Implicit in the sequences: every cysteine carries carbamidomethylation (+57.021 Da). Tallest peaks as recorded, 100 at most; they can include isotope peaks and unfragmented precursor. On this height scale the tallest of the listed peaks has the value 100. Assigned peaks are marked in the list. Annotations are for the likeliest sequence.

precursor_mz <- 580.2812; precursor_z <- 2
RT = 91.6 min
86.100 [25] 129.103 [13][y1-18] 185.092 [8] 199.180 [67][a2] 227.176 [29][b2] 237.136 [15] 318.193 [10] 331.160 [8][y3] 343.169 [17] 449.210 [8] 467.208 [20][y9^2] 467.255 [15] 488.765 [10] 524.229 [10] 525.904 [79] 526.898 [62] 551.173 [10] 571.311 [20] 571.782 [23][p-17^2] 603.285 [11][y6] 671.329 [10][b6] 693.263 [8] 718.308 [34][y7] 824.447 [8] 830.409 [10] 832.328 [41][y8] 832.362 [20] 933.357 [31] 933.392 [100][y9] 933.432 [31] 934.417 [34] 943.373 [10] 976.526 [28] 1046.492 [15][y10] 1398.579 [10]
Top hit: LLTNDNGTN(-17.03)SK, weak; LLTNDN(-17.03)GTNSK, very weak
Measured neutral mass: 1158.548 Da

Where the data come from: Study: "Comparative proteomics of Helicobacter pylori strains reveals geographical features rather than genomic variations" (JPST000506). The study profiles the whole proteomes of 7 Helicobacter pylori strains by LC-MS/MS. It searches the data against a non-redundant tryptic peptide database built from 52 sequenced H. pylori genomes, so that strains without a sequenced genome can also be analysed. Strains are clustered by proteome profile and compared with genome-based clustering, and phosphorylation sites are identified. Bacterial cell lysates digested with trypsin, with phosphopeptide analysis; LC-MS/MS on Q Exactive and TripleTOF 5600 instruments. Experimental condition: organism: Helicobacter pylori. The sample was digested using trypsin.